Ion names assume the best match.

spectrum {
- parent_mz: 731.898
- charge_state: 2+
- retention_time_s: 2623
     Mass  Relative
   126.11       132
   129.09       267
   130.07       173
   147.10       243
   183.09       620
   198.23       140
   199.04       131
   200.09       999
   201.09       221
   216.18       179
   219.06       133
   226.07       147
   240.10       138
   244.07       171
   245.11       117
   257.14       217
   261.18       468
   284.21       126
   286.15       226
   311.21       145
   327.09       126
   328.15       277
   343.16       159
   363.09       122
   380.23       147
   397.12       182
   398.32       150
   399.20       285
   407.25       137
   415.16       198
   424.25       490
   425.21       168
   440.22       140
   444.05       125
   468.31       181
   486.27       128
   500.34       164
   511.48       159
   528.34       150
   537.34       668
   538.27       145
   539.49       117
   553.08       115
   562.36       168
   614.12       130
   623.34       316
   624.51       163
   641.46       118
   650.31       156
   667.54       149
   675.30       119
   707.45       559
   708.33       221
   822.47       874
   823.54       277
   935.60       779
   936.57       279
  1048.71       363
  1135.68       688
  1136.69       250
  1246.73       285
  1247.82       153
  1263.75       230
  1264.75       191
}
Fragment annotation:
129.09,y1-H2O
147.10,y1
183.09,b2-NH3
200.09,b2
261.18,y2
311.21,b3-NH3
328.15,b3
397.12,b4-H2O
407.25,y3-NH3
415.16,b4
424.25,y3
425.21,y3 13C
468.31,y8²⁺
500.34,a5
528.34,b5
537.34,y4
538.27,y4 13C
623.34,b6-H2O
624.51,b6-H2O 13C
641.46,b6
650.31,y5
707.45,y6
708.33,y6 13C
822.47,y7
823.54,y7 13C
935.60,y8
936.57,y8 13C
1048.71,y9
1135.68,y10
1136.69,y10 13C
1246.73,y11-NH3
1247.82,y11-NH3 13C
1263.75,y11
1264.75,y11 13C
Candidate peptides:
  AQQSLIDGILYNK - 99%
Modifications: none
Formula: C65H107N17O21
Matched intensity: 71%
Cleavages seen: 11 of 12
Protein: Transcriptional regulator, CdaR (Ccel_2908, B8I8A2)
Taxon: Ruminiclostridium cellulolyticum
Order not fixed by the main ion series: A1-Q2

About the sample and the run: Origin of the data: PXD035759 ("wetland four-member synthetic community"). Sample details: organism: Ruminiclostridium cellulolyticum + Desulfovibrio vulgaris + Methanospirillum hungatei + Methanosaeta concilii; strain: H10 + Hildenborough + JF-1 + GP6; material: cells (quad-culture cell pellet); medium: modified VM medium with 10 g/L cellulose. Digestion: trypsin. Fragmentation: HCD; instrument: LTQ Orbitrap Elite. Expect fragment mass errors of up to 0.5 m/z.